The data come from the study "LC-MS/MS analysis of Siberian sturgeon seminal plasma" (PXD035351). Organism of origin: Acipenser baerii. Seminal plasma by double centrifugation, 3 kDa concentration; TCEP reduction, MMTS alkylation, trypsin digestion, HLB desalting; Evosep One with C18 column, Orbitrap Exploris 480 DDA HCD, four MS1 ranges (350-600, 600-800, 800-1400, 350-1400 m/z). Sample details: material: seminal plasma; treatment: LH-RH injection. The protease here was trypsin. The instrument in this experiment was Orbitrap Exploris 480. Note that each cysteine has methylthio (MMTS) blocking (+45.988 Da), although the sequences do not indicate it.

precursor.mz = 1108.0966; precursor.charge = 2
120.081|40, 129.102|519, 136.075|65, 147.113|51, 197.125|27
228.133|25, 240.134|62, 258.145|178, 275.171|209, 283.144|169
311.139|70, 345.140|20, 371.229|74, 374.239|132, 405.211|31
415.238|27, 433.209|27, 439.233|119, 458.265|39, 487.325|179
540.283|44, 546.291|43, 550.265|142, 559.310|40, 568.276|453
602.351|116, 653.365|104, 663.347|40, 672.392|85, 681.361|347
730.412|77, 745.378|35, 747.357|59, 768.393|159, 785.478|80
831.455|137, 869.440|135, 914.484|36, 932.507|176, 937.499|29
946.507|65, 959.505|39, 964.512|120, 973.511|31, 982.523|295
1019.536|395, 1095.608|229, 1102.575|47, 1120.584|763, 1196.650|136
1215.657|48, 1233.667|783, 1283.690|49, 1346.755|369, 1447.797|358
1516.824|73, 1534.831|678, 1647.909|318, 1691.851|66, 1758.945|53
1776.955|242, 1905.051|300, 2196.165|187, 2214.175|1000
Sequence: YFKELSTLLTSTTQDLVQK 99%
Chemical formula: C100H163N23O33
Monoisotopic mass: 2214.1784 Da
Fragment ions: 120.081: imm(F), 129.102: y1-H2O, 136.075: imm(Y), 147.113: y1, 228.133: int VQ, 258.145: y2-NH3, 275.171: y2, 283.144: a2, 311.139: b2, 345.140: int TQD, 371.229: int KEL, 374.239: y3, 405.211: int FKE, 439.233: b3, 487.325: y4, 540.283: a4, 550.265: b4-H2O, 568.276: b4, 602.351: y5, 653.365: a5, 663.347: b5-H2O, 681.361: b5, 730.412: y6, 768.393: b6, 831.455: y7, 869.440: b7, 932.507: y8, 964.512: b8-H2O, 982.523: b8, 1019.536: y9, 1095.608: b9, 1102.575: y10-H2O, 1120.584: y10, 1196.650: b10, 1215.657: y11-H2O, 1233.667: y11, 1283.690: b11, 1346.755: y12, 1447.797: y13, 1516.824: y14-H2O, 1534.831: y14, 1647.909: y15, 1758.945: y16-H2O, 1776.955: y16, 1905.051: y17